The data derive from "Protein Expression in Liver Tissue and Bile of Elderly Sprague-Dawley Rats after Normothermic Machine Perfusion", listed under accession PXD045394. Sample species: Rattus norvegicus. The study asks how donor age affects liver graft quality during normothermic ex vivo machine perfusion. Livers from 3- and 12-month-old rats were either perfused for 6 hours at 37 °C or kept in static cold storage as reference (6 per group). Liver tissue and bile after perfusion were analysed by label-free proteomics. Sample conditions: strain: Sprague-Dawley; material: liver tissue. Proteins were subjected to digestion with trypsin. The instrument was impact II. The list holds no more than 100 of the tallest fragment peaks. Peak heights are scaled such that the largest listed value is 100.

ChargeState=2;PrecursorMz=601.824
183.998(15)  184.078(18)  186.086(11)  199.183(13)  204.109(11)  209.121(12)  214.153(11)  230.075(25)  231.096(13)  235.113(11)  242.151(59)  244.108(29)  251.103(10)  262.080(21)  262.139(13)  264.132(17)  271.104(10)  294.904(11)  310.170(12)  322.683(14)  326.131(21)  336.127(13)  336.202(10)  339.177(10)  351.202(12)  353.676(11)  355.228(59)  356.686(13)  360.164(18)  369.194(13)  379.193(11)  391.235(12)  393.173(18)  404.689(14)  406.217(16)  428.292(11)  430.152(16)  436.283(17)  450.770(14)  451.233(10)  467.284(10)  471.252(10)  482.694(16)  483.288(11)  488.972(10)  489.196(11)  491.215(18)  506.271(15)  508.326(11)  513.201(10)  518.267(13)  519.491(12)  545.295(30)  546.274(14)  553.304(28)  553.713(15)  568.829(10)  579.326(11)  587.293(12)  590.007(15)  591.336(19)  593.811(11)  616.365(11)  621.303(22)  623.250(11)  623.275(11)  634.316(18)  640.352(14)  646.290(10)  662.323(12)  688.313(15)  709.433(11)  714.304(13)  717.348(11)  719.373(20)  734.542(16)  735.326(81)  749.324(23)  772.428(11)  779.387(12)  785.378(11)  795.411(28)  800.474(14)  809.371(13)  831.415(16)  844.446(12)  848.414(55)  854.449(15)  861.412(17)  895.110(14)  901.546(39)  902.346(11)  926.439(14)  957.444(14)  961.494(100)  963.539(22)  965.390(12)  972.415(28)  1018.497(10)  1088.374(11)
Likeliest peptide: QLLQEAEIMK - good
Theoretical neutral mass: 1201.6377 Da; Intensity explained: 18%; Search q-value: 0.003; Observed mass: 1201.633 Da; Order taken from the database: Q1-L2, E5-E7, I8-K10
Fragment annotation:
a2 214.153
b2 242.151
b3 355.228
y3 391.235
b4 483.288
y7 848.414
y8 961.494